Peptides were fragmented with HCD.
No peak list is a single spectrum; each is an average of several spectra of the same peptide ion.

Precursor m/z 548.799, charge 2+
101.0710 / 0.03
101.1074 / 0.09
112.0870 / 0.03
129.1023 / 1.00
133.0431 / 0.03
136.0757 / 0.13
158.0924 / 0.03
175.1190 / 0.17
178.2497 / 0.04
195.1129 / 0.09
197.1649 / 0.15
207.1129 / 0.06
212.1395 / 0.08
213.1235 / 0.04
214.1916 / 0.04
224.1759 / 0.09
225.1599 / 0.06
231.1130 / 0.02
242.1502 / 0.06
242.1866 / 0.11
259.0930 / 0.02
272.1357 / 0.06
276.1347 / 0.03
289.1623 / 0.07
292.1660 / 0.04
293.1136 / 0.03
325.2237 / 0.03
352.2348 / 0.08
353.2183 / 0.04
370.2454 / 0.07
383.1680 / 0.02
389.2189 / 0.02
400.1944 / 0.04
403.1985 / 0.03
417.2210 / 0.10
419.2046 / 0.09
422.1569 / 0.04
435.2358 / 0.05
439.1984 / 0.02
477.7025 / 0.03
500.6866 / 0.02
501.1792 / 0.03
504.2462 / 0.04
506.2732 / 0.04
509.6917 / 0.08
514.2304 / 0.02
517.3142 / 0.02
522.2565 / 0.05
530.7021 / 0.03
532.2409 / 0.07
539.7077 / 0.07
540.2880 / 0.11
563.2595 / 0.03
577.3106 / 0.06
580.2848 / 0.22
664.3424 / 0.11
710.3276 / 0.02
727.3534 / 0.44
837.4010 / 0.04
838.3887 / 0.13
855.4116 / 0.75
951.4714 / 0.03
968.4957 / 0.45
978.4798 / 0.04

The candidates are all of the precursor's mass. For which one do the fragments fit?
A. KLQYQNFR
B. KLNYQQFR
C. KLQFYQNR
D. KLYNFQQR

Candidate C: KLQFYQNR.

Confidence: almost certain, 99%
Peak annotations:
- y1, 175.1190
- y2, 289.1623
- y3, 417.2210
- y4, 580.2848
- y5, 727.3534
- y6, 855.4116
- y7, 968.4957
- b2, 242.1866
- b3, 370.2454
- b4, 517.3142
- y1-NH3, 158.0924
- y2-NH3, 272.1357
- y3-NH3, 400.1944
- y4-NH3, 563.2595
- y5-NH3, 710.3276
- y6-NH3, 838.3887
- y7-NH3, 951.4714
- b2-H2O, 224.1759
- b2-NH3, 225.1599
- b3-H2O, 352.2348
- b3-NH3, 353.2183
- a1, 101.1074
- a2, 214.1916
- p-NH3 2+, 540.2880
- LQ internal, 242.1502
- QF internal, 276.1347
- LQF internal, 389.2189
- QFY internal, 439.1984
- immonium Q, 101.0710
- immonium R-NH3, 112.0870
- immonium Y, 136.0757